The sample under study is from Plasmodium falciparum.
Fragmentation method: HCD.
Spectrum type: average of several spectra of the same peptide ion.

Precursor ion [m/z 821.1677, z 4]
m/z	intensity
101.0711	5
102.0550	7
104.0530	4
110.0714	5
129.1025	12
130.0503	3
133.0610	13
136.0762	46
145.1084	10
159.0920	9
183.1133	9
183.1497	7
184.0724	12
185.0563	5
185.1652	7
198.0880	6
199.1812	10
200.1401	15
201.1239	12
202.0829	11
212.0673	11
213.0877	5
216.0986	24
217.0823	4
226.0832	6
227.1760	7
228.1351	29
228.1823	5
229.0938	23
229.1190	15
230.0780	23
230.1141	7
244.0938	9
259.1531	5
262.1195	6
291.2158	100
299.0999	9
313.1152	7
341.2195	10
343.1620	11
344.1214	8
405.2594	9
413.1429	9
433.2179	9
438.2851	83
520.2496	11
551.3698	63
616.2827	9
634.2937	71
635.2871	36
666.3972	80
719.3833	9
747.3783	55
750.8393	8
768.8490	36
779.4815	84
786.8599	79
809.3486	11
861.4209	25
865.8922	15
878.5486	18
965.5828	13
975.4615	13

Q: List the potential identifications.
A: (itraq4)-NSSSNINNTDNNTNIILNDNSVIDLFK(itraq4), probability 0.99

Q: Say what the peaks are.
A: intact tag 145.1084; internal SN-H2O 184.0724; internal NT-H2O 198.0880; internal II-CO 199.1812; internal NI-CO 200.1401; internal ID-CO 201.1239; internal SN 202.0829; internal NT 216.0986; internal TD 217.0823; internal II 227.1760; internal NI 228.1351; internal NN 229.0938; internal ID 229.1190; internal DN 230.0780; b1+ 259.1531; y1+ 291.2158; internal NII 341.2195; internal LND 343.1620; internal DNN 344.1214; b3+ 433.2179; y2+ 438.2851; b4+ 520.2496; y3+ 551.3698; b5-H2O+ 616.2827; b5+ 634.2937; b5+ M+1 635.2871; y4+ 666.3972; a6+ 719.3833; b6+ 747.3783; y5+ 779.4815; b7+ 861.4209; y6+ 878.5486; y7+ 965.5828; b8+ 975.4615

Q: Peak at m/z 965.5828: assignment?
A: Peak m/z 965.5828 -> y7+: the last 7 residues (SVIDLFK), charge 1+.

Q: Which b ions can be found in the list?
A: b1, b3, b4, b5, b6, b7 and b8.

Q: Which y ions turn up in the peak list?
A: y1, y2, y3, y4, y5, y6 and y7.